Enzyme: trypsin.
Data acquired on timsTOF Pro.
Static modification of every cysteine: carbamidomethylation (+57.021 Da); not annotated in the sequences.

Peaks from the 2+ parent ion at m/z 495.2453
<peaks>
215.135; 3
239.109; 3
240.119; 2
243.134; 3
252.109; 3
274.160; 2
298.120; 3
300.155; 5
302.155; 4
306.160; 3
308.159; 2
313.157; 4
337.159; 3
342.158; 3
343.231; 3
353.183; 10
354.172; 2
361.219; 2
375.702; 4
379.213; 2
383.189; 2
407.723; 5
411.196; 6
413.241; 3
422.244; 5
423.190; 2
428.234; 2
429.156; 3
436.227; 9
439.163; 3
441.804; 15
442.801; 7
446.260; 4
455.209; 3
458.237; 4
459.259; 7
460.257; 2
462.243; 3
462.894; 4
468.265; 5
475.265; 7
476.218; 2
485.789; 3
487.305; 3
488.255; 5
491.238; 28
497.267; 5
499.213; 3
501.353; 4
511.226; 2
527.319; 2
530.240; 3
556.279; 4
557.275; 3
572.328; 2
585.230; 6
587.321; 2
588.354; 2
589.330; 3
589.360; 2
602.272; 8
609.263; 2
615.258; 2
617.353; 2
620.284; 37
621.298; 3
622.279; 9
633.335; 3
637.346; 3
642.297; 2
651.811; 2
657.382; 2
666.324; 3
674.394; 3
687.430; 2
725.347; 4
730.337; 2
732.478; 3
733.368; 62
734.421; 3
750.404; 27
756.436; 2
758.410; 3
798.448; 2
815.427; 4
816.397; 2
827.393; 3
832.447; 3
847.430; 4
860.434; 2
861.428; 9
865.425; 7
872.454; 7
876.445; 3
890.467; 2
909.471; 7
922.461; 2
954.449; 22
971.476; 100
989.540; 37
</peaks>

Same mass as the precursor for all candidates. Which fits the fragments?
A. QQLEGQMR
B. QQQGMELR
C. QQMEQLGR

A
Matched b and y ions: 6 for A, 2 for B and 2 for C.

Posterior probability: 99%
Peak identities: {"y6": 733.368, "y5": 620.284, "y4": 491.238, "b3-NH3": 353.183, "y7": 861.428, "y5-H2O": 602.272, "int LEG": 300.155, "b5": 556.279, "y2": 306.160, "b6-H2O": 666.324}